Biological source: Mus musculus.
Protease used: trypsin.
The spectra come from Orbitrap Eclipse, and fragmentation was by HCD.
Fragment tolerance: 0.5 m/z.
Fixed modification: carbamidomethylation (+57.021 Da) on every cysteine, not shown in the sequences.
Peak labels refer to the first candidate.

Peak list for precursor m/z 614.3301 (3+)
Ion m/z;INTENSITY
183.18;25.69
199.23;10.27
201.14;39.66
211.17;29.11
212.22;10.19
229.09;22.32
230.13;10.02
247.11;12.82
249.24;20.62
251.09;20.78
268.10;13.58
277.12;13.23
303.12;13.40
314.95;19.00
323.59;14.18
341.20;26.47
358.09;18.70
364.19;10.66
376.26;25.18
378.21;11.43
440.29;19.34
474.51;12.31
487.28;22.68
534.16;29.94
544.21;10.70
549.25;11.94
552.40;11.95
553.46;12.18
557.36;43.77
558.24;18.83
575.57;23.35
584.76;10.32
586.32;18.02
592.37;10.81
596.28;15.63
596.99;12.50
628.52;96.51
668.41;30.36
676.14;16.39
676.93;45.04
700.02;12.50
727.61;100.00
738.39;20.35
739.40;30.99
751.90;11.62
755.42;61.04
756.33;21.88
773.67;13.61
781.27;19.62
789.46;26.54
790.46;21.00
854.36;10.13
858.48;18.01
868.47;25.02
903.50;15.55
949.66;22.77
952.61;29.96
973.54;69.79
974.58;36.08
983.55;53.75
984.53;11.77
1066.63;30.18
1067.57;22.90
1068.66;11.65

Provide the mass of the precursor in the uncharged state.
The value is 1839.968 Da, the product of (m/z − 1.00728) and 3.

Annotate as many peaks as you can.
341.20 y3 | 440.29 y4 | 553.46 y5 | 668.41 y6 | 755.42 y7 | 378.21 y7^2+ | 868.47 y8 | 983.55 y9 | 201.14 b3^2+ | 557.36 b5 | 628.52 b6 | 314.95 b6^2+ | 858.48 b8 | 973.54 b9 | 487.28 b9^2+ | 738.39 y7-NH3 | 558.24 b5 M+1 | 756.33 y7 M+1 | 974.58 b9 M+1 | 984.53 y9 M+1

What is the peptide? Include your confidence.
RPFGVAVMDISDIVHGK (confidence 99%)

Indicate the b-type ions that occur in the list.
b3, b5, b6, b8 and b9.

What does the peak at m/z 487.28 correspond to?
The annotation at m/z 487.28 is b9^2+, which stands for the first 9 residues (RPFGVAVMD), charge 2+.

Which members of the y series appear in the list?
y3, y4, y5, y6, y7, y8 and y9.